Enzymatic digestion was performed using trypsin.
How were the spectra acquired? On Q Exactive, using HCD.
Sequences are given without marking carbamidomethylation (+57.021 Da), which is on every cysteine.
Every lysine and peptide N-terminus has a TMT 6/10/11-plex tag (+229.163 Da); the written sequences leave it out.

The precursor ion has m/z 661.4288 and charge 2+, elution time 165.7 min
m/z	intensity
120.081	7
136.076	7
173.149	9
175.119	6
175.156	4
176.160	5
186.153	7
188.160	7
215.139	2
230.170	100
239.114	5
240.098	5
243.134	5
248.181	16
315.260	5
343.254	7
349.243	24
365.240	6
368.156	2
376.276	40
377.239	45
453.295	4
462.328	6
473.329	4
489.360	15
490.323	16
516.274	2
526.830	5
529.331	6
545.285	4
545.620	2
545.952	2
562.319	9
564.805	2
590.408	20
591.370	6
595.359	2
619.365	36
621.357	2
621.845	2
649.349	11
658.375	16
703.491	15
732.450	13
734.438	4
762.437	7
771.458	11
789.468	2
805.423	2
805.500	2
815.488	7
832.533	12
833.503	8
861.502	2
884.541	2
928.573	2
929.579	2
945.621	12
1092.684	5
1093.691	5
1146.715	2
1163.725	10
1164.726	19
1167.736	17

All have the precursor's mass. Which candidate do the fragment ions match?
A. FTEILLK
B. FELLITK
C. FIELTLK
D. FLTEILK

It is C, FIELTLK.

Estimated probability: 0.99
Assigned peaks: {"y1": 376.276, "y2": 489.360, "y3": 590.408, "y4": 703.491, "y5": 832.533, "y6": 945.621, "b1": 377.239, "b2": 490.323, "b3": 619.365, "b4": 732.450, "b5": 833.503, "b5-H2O": 815.488, "b6-H2O": 928.573, "a1": 349.243, "a2": 462.328, "a3": 591.370, "a5": 805.500, "int. LT": 215.139, "int. IE": 243.134, "imm(F)": 120.081, "whole tag": 230.170, "b6-H2O+i": 929.579}